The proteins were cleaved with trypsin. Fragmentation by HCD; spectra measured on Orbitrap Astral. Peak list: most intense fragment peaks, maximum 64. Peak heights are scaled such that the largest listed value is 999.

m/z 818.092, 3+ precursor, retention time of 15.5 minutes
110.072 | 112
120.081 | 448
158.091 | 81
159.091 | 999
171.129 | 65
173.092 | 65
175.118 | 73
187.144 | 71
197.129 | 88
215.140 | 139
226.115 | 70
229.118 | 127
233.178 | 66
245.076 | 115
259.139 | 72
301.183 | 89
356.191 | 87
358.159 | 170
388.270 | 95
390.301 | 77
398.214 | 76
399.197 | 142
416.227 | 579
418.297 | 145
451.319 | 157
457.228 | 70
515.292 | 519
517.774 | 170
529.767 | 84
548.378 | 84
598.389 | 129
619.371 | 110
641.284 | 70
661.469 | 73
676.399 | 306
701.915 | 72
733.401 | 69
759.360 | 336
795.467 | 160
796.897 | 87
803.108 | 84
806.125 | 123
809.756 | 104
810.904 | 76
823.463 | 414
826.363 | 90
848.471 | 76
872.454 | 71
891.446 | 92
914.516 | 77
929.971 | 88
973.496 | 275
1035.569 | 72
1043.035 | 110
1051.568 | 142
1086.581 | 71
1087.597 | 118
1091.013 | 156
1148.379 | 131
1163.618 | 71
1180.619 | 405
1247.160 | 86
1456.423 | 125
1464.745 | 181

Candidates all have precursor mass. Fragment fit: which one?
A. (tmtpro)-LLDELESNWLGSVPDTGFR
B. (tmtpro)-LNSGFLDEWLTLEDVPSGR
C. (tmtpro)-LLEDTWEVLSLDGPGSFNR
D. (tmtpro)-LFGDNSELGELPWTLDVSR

B: (tmtpro)-LNSGFLDEWLTLEDVPSGR. Matched fragment ions of the b and y series: 2 for A, 13 for B, 2 for C and 5 for D.

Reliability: 99%
Peak identities: {"120.081": "imm(F)", "158.091": "y1-NH3", "159.091": "imm(W)", "175.118": "y1", "187.144": "int(LT-CO)", "197.129": "int(VP)", "215.140": "int(LT)", "229.118": "int(LD)", "245.076": "int(DE)", "358.159": "int(LDE)", "390.301": "a1", "398.214": "y4-H2O", "399.197": "y4-NH3", "416.227": "y4", "418.297": "b1", "457.228": "int(LEDV)", "515.292": "y5", "619.371": "b3", "676.399": "b4", "759.360": "y7", "795.467": "a5", "823.463": "b5", "872.454": "y8", "973.496": "y9", "1051.568": "b7", "1086.581": "y10", "1180.619": "b8"}